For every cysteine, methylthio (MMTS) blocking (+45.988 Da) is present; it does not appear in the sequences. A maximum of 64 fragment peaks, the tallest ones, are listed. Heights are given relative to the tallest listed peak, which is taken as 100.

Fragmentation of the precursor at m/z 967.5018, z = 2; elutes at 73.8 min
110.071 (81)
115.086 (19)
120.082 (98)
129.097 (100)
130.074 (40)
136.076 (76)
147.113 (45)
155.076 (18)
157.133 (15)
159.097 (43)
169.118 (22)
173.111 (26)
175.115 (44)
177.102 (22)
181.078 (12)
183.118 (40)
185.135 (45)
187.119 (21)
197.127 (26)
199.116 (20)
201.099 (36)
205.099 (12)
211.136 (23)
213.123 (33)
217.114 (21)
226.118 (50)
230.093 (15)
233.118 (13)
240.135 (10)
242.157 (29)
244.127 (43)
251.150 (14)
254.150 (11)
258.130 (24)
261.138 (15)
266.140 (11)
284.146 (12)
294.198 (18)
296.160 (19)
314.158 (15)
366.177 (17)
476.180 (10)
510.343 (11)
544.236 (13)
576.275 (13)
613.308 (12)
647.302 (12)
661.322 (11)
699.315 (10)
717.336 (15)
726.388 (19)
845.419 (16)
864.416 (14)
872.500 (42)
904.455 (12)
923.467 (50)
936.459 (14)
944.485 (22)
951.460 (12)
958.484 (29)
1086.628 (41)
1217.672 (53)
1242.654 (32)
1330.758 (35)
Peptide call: MTNEQLMTISAGFHLLK
Confidence: 0.90
PTMs: none
Formula: C85H140N22O25S2
Calculated mass: 1932.9801 Da
Precursor mass error: +4.6 ppm
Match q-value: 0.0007
Protein: Serum albumin 2 (EOD39_11471, A0A662YVA5)
Residues: 603-619
Specificity: one end was not made by the enzyme
What each peak is: y1 +K = 147.11, y4 +HLL = 510.34, y8 = 872.50, y10 +TI = 1086.63, y11 +M = 1217.67, y12 +L = 1330.76, b4 = 476.18, b6 +QL = 717.34, b6-H2O = 699.32, a2 = 205.10, precursor-H2O 2+ = 958.48, imm H = 110.07, imm F = 120.08

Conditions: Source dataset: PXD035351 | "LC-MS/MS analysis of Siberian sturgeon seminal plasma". The biological material was derived from Acipenser baerii. Sample conditions: material: seminal plasma; treatment: LH-RH injection. Peptides were generated by digestion with trypsin. Instrument used: Orbitrap Exploris 480.